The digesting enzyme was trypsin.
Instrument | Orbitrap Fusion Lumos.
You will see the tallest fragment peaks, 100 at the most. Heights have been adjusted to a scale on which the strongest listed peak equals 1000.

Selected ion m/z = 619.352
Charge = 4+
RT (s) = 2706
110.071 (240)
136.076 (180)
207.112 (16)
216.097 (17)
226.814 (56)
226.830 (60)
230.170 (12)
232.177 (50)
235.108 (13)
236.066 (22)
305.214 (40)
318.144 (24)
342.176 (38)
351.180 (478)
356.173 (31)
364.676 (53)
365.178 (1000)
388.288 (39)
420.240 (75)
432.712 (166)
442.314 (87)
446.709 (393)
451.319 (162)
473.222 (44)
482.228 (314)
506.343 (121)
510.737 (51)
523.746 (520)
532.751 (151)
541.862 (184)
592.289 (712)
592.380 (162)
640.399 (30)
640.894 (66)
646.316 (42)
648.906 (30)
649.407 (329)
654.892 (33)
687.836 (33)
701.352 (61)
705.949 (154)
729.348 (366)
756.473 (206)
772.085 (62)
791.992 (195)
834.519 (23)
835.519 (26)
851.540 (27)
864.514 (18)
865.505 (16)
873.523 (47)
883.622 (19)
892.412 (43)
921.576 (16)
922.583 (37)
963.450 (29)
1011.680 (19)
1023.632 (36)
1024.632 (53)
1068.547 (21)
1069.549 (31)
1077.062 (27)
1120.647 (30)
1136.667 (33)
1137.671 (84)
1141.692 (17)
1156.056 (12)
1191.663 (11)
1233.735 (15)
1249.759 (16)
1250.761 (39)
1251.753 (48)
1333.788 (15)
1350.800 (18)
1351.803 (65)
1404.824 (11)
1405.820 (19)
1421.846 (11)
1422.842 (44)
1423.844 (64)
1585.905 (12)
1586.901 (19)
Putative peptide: (+304.21)-DGDHYATLNTAQK(+304.21)K(+304.21) [99%]
Mods: a TMTpro tag on the N-terminus, a TMTpro tag on K13 and a TMTpro tag on K14
Monoisotopic mass: 2473.3747 Da
Backbone bonds with an ion: 12 of 13
Measured neutral mass: 2473.379 Da
Matched peaks:
- 110.07: imm. H
- 136.08: imm. Y
- 207.11: internal-YA-CO
- 216.10: internal-NT
- 235.11: internal-YA
- 305.21: intact tag
- 356.17: b4-H2O++
- 365.18: b4++
- 420.24: b1
- 442.31: y2++
- 446.71: b5++
- 451.32: y1
- 473.22: b6-H2O++
- 482.23: b6++
- 506.34: y3++
- 523.75: b7-H2O++
- 532.75: b7++
- 541.86: y4++
- 592.29: b3
- 592.38: y5++
- 640.40: y6-H2O++
- 640.89: y6-NH3++
- 646.32: b9++
- 649.41: y6++
- 687.84: b10-H2O++
- 701.35: a4
- 705.95: y7++
- 729.35: b4
- 756.47: y8++
- 791.99: y9++
- 864.51: y10-H2O++
- 873.52: y10++
- 883.62: y2
- 892.41: b5
- 963.45: b6
- 1011.68: y3